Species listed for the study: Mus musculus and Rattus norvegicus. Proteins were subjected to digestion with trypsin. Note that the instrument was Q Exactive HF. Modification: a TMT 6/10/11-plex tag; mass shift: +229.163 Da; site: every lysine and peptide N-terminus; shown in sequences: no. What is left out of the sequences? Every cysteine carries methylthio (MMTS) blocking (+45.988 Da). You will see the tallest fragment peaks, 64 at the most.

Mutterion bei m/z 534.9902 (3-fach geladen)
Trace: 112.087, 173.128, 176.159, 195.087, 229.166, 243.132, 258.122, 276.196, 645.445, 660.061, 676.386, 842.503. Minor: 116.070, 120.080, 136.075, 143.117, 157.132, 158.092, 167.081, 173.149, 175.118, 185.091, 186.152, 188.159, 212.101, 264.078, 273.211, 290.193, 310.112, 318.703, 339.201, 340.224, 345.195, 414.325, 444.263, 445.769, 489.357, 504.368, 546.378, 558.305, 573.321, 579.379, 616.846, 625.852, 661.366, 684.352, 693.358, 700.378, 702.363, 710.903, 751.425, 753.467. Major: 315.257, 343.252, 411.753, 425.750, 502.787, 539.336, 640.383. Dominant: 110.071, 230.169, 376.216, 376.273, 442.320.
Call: IVHGDVLTYK - 99%
Modifications: only the fixed ones
Formula: C69[13C]8H125N15[15N]2O19
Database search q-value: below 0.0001
Precursor neutral mass: 1601.949 Da
Assignments:
ion	m/z
immonium H	110.071
immonium Y	136.075
int HG	195.087
intact tag	230.169
b3++	290.193
int HGD	310.112
a1+	315.257
b4++	318.703
b1+	343.252
b5++	376.216
y1+	376.273
a2+	414.325
b6++	425.750
b2+	442.320
y2+	539.336
b3+	579.379
y3+	640.383
b5+	751.425
y4+	753.467